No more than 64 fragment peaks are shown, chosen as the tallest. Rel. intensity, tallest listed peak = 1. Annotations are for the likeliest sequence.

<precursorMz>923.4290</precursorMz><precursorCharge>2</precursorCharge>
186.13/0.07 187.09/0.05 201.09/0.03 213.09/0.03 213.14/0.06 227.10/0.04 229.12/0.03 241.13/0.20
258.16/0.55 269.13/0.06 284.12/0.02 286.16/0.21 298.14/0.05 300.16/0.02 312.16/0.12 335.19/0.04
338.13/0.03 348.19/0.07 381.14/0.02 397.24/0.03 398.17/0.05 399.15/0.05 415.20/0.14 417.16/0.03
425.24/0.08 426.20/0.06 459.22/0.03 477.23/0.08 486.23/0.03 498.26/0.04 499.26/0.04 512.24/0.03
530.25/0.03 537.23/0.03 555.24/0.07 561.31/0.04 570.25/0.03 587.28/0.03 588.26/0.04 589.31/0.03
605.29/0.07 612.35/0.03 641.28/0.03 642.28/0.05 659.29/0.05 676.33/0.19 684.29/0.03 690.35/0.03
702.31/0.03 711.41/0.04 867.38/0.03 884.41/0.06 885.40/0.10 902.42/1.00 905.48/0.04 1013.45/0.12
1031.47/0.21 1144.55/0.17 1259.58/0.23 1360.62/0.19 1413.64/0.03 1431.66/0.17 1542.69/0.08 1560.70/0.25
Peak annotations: y_3 +SNK 348.19; y_4 +E 477.23; y_5 +Q 605.29; y_6 +A 676.33; y_8 +PE 902.42; y_9 +E 1031.47; y_10 +L 1144.55; y_11 +D 1259.58; y_12 +T 1360.62; y_13 +A 1431.66; y_14 +E 1560.70; b_2 +WV 286.16; b_3 +E 415.20; b_4 +A 486.23; b_5 +T 587.28; b_6 +D 702.31; y_4-H2O 459.22; y_5-NH3 588.26; y_8-H2O 884.41; y_8-NH3 885.40; y_9-H2O 1013.45; y_13-H2O 1413.64; y_14-H2O 1542.69; b_6-H2O 684.29; a_2 258.16; int(EA) 201.09; int(EP) 227.10; int(VE) 229.12; int(PEA) 298.14; int(VEA) 300.16; int(EATD) 417.16; int(PEAQ) 426.20; int(PEAQE) 555.24; int(PEAQES) 642.28
Assignment: WVEATDLEPEAQESNK (99%)
Modifications: none; Elemental formula: C79H120N20O31; Calculated monoisotopic mass: 1844.8428 Da; Error: +0.3 ppm; Backbone bonds with an ion: 11 of 15; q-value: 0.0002; Protein's organism: Saccharomyces cerevisiae; Precursor neutral mass: 1844.843 Da

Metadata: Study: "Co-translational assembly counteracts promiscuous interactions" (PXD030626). Sample source (organism): Saccharomyces cerevisiae. The sample: material: affinity pull-down eluate. Digestion of the proteins employed trypsin. Mass spectrometer used: Orbitrap Fusion Lumos. Charge deconvolution was applied to those fragments whose charge was readable.